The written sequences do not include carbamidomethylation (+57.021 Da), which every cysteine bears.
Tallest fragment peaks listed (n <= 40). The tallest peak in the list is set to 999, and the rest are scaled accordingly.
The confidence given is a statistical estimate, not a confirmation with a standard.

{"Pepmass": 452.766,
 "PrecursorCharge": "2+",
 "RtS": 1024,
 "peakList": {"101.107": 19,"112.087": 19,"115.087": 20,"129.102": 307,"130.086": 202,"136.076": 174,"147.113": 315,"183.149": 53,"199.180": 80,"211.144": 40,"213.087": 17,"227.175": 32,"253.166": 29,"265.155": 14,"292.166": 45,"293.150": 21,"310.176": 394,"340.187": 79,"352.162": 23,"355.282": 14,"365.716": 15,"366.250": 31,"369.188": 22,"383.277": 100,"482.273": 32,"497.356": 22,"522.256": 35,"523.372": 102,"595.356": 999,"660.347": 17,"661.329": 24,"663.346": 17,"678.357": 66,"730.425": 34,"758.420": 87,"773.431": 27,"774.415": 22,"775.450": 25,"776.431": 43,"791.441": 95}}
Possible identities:
#1 LLRPDYK | 99%
Elemental formula: C42H69N11O11
Calculated mass: 903.5178 Da
Bonds covered: 5 of 6
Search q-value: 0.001
Protein: N-acetylmuramoyl-L-alanine amidase (Pglyrp2, Q8VCS0)
Position in protein: 492-498
Protein's organism: Mus musculus
Neutral mass: 903.517 Da
Peaks accounted for:
147.113  y1
310.176  y2
522.256  y4
678.357  y5
791.441  y6
227.175  b2
383.277  b3
595.356  b5
758.420  b6
129.102  y1-H2O
130.086  y1-NH3
292.166  y2-H2O
293.150  y2-NH3
660.347  y5-H2O
661.329  y5-NH3
773.431  y6-H2O
774.415  y6-NH3
366.250  b3-NH3
199.180  a2
355.282  a3
730.425  a6
213.087  int(PD)
369.188  int(RPD)
482.273  int(LRPD)
101.107  K immonium
112.087  R-NH3 immonium
136.076  Y immonium

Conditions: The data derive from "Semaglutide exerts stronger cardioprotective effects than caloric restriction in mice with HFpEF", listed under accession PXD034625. The sample originates from Mus musculus. Recorded for this sample: material: blood plasma. Cleavage enzyme: trypsin. Note that fragmentation was by HCD.